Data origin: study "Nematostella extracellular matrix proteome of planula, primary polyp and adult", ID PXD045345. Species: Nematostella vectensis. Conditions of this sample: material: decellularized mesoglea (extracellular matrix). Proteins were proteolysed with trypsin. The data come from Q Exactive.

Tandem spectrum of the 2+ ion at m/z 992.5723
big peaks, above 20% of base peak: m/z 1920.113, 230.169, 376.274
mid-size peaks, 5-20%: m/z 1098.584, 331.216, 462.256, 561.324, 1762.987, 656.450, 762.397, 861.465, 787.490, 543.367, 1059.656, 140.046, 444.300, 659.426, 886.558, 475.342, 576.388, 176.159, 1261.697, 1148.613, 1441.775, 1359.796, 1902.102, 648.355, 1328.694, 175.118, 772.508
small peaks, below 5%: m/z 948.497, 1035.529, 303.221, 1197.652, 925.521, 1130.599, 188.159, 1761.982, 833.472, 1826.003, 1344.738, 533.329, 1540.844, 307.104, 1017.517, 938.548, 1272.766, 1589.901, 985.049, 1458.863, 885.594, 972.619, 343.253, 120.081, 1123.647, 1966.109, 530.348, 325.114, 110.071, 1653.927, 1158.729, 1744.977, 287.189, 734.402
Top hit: [TMT6plex]-TMVSNVSSLLM[Oxidation]TVK[TMT6plex]
Confidence: fairly confident
Modified residues: a TMT 6/10/11-plex tag on the N-terminus, oxidation on M11 and a TMT 6/10/11-plex tag on K14 | Chemical formula: C80[13C]8H156N18[15N]2O26S2 | Calculated mass: 1983.1150 Da | Error: +7.6 ppm | Bonds covered: 13 of 13 | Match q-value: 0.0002 | Measured neutral mass: 1983.130 Da
Fragment matches: intact tag 230.169; y1 376.274; b1 331.216; b2 462.256; b3 561.324; b5 762.397; b6 861.465; y8-CH4SO 1059.656; y4-CH4SO 659.426; y2 475.342; y3 576.388; b10 1261.697; b9 1148.613; y11-CH4SO 1359.796; b4 648.355; y5-CH4SO 772.508; b7 948.497; b8 1035.529; a1 303.221; b9-H2O 1130.599; a6 833.472; b11-CH4SO 1344.738; a3 533.329; b8-H2O 1017.517; y10-CH4SO 1272.766; y13-CH4SO 1589.901; y12-CH4SO 1458.863; y6-CH4SO 885.594; y7-CH4SO 972.619; y8 1123.647; y9-CH4SO 1158.729; a5 734.402